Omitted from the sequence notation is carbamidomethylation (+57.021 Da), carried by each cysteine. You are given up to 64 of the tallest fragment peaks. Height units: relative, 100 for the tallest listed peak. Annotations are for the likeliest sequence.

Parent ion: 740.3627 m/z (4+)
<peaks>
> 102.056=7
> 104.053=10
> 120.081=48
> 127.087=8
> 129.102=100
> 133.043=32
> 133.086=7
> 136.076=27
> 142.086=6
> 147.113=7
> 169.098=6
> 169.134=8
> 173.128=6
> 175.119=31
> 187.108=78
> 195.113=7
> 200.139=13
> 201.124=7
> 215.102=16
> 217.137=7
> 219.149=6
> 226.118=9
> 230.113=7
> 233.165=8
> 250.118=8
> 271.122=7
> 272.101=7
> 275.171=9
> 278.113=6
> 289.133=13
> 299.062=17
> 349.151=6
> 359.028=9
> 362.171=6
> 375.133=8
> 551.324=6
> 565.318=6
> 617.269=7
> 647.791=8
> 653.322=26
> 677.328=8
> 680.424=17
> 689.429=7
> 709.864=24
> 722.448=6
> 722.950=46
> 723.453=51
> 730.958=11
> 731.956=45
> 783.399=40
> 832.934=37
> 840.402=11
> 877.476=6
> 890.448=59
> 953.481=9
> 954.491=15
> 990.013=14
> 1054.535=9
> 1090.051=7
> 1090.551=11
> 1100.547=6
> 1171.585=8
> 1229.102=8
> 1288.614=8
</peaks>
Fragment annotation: 175.119 -> y(1); 565.318 -> y(4); 653.322 -> y(10)++; 709.864 -> y(11)++; 783.399 -> y(12)++; 832.934 -> y(13)++; 890.448 -> y(14)++; 954.491 -> y(15)++; 990.013 -> y(16)++; 1054.535 -> y(17)++; 1090.051 -> y(18)++; 1171.585 -> y(19)++; 215.102 -> b(2); 375.133 -> b(3); 617.269 -> b(5); 647.791 -> b(11)++; 840.402 -> y(6)-NH3; 953.481 -> y(7)-NH3; 1100.547 -> y(8)-NH3; 1288.614 -> y(10)-NH3; 187.108 -> a(2); 200.139 -> int(AK); 250.118 -> int(NY-CO); 278.113 -> int(NY); 289.133 -> int(CK); 349.151 -> int(NYA); 362.171 -> int(DVF); 102.056 -> immonium E; 104.053 -> immonium M; 120.081 -> immonium F; 133.043 -> immonium C(cam); 136.076 -> immonium Y; 1090.551 -> y(18)++ iso1
Proposed sequence: DVCKNYAEAKDVFLGMFLYEYARR 99%
Mods: only the fixed ones
Calculated mass: 2957.4204 Da
Bond coverage: 14 of 23
Species: Homo sapiens
Precursor neutral mass: 2957.422 Da

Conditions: The sample was prepared from Homo sapiens. The study maps proteome changes in primary human peripheral blood mononuclear cells after inflammatory stimulation and after additional dexamethasone treatment. This dataset holds the secreted proteins (culture supernatant) of stimulated, dexamethasone-treated cells from three donors, each measured twice. Conditions of this sample: material: PBMC culture supernatant; treatment: inflammatory stimulation plus dexamethasone; method: Q Exactive LC-MS/MS. enzyme=trypsin. Fragmentation type: HCD.